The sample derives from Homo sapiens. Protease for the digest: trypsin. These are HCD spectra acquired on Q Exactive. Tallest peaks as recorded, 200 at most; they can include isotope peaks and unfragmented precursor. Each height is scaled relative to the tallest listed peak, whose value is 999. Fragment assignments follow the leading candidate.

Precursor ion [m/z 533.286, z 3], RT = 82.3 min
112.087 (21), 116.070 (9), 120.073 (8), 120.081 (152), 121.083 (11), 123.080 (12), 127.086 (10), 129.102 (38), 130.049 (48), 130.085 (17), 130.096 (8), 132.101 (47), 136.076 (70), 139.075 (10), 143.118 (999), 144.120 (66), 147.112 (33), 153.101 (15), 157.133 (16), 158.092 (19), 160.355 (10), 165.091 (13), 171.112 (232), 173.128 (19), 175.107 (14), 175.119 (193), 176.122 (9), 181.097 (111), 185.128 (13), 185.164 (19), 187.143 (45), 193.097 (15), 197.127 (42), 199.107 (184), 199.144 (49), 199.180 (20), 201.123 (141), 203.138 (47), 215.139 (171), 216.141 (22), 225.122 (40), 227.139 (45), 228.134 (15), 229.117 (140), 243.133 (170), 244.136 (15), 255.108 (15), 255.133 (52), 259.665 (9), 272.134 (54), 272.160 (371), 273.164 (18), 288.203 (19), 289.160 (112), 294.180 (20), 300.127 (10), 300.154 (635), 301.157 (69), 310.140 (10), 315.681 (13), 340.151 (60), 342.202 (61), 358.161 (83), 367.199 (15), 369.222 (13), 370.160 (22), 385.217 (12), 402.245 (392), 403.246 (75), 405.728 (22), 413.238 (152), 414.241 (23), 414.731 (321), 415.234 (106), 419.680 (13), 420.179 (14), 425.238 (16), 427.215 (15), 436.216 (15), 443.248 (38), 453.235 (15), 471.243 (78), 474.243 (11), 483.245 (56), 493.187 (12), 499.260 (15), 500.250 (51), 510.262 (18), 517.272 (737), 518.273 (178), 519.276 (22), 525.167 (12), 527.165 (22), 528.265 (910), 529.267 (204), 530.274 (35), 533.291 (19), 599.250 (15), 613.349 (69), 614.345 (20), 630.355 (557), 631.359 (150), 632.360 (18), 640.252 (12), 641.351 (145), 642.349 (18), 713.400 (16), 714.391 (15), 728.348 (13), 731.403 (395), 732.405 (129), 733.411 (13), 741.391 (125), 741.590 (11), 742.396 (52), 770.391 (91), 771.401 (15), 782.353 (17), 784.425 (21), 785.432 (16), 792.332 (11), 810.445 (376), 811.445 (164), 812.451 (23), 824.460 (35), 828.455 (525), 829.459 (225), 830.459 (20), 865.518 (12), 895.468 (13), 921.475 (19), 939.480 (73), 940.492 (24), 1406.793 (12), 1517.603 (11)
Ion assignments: 112.087 -> Imm-R-NH3 | 143.118 -> a1 | 144.120 -> a1 isotope | 158.092 -> y1-NH3 | 171.112 -> b1 | 175.119 -> y1 | 176.122 -> y1 isotope | 181.097 -> int(PT-H2O) | 187.143 -> int(TI-CO) | 197.127 -> int(TI-H2O) | 199.107 -> int(PT) | 201.123 -> int(LD-CO) | 215.139 -> int(TI) | 216.141 -> int(TI) isotope | 225.122 -> int(EL-H2O) | 228.134 -> int(LN) | 229.117 -> int(LD) | 243.133 -> int(EL) | 244.136 -> int(EL) isotope | 272.134 -> y2-NH3 | 272.160 -> a2 | 273.164 -> a2 isotope | 289.160 -> y2 | 300.154 -> b2 | 301.157 -> b2 isotope | 315.681 -> y5^2+ | 340.151 -> int(ELD-H2O) | 342.202 -> int(LDI) | 358.161 -> int(ELD) | 385.217 -> y3-NH3 | 402.245 -> y3 | 403.246 -> y3 isotope | 405.728 -> y7-H2O^2+ | 413.238 -> b3 | 414.241 -> b3 isotope | 414.731 -> y7^2+ | 415.234 -> y7^2+ isotope | 427.215 -> int(PTID) | 443.248 -> int(TIDL) | 471.243 -> int(ELDI) | 499.260 -> y4-H2O | 500.250 -> y4-NH3 | 517.272 -> y4 | 518.273 -> y4 isotope | 519.276 -> y4 2nd isotope | 528.265 -> b4 | 529.267 -> b4 isotope | 530.274 -> b4 2nd isotope | 613.349 -> a5 | 630.355 -> y5 | 631.359 -> y5 isotope | 632.360 -> y5 2nd isotope | 641.351 -> b5 | 642.349 -> b5 isotope | 731.403 -> y6 | 732.405 -> y6 isotope | 733.411 -> y6 2nd isotope | 742.396 -> a6 | 770.391 -> b6 | 771.401 -> b6 isotope | 810.445 -> y7-H2O | 811.445 -> y7-H2O isotope | 812.451 -> y7-H2O 2nd isotope | 828.455 -> y7 | 829.459 -> y7 isotope | 830.459 -> y7 2nd isotope | 939.480 -> y8-H2O
Call: [+57.0215]-IELDIEPTIDLNR
Confidence: 0.90
Formula: C69H116N18O25
Explained intensity: 87%
Cleavages seen: 12 of 12
Neutral mass: 1596.836 Da